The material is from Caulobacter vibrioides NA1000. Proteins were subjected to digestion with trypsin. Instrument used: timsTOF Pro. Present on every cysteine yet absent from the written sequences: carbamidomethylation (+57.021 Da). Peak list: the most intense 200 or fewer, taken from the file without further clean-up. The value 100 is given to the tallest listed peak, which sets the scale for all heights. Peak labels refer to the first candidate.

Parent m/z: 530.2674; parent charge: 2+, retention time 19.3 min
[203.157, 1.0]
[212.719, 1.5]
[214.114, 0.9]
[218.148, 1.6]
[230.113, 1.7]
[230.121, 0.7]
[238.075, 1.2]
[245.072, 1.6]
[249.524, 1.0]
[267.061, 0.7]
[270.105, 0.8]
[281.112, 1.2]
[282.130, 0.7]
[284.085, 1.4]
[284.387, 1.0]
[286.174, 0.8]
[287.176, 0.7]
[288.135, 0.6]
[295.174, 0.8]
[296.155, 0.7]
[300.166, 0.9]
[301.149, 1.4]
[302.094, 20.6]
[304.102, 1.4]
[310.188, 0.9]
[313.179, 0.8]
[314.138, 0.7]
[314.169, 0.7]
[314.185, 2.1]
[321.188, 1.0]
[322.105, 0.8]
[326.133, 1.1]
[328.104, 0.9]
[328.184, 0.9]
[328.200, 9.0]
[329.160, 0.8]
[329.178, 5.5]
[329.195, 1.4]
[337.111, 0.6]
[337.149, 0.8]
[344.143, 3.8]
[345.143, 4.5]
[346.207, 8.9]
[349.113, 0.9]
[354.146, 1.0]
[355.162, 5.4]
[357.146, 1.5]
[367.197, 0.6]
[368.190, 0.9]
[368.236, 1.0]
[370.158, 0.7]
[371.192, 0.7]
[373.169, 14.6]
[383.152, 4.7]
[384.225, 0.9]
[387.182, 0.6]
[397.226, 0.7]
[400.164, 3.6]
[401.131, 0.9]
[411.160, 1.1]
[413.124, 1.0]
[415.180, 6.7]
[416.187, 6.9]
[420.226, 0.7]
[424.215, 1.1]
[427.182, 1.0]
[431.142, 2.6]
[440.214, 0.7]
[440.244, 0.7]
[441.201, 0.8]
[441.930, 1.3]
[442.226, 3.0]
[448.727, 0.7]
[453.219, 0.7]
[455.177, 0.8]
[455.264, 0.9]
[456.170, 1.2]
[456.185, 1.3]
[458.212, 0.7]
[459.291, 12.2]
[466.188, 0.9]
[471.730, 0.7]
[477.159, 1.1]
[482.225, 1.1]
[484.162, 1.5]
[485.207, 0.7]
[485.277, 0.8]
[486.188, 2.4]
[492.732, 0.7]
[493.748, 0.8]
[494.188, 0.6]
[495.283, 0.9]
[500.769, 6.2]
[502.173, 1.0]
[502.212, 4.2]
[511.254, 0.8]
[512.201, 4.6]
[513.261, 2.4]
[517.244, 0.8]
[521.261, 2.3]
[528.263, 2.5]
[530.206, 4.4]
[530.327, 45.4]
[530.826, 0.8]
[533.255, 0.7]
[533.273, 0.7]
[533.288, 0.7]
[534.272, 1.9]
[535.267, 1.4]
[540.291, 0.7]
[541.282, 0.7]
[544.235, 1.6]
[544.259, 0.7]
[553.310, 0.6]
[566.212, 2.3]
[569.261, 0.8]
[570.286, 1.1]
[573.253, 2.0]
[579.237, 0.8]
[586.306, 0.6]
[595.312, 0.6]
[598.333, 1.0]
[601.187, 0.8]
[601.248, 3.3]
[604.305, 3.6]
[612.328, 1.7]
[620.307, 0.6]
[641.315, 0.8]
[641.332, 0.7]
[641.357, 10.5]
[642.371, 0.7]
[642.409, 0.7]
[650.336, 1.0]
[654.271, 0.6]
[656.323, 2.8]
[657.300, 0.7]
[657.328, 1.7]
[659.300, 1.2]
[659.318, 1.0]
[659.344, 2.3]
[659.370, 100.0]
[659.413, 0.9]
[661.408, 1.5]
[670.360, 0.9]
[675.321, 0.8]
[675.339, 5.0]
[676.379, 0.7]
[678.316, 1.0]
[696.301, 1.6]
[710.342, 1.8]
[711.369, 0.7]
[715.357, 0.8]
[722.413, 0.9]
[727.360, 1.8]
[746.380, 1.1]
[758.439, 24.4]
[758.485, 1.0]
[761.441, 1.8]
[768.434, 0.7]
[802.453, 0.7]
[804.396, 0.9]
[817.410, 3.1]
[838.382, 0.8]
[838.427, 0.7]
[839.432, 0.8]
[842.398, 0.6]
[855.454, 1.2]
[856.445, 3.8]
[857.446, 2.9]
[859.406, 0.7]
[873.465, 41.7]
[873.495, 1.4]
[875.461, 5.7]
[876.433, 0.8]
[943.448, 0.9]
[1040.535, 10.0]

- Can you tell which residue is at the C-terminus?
  Lysine [K].

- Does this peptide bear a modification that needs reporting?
  Modifications to report: none.

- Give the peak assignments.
  218.15 y2 +AK; 346.21 y3 +Q; 459.29 y4 +I; 659.37 y6 +EA; 758.44 y7 +V; 873.47 y8 +D; 302.09 b3 +GED; 601.25 b6 +VEA; 328.20 y3-H2O; 329.18 y3-NH3; 641.36 y6-H2O; 855.45 y8-H2O; 856.45 y8-NH3; 284.09 b3-H2O; 383.15 b4-H2O; 512.20 b5-H2O; 573.25 a6; 521.26 parent-H2O²⁺; 314.17 int EAI; 326.13 int EDV-H2O; 344.14 int EDV; 384.23 int AIQA; 415.18 int DVEA; 442.23 int EAIQ; 857.45 y8-NH3 M+1

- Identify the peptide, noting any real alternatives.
  GEDVEAIQAK (near certain, 99%)

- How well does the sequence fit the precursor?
  Since the calculated m/z is 530.2695, the error works out to -3.9 ppm.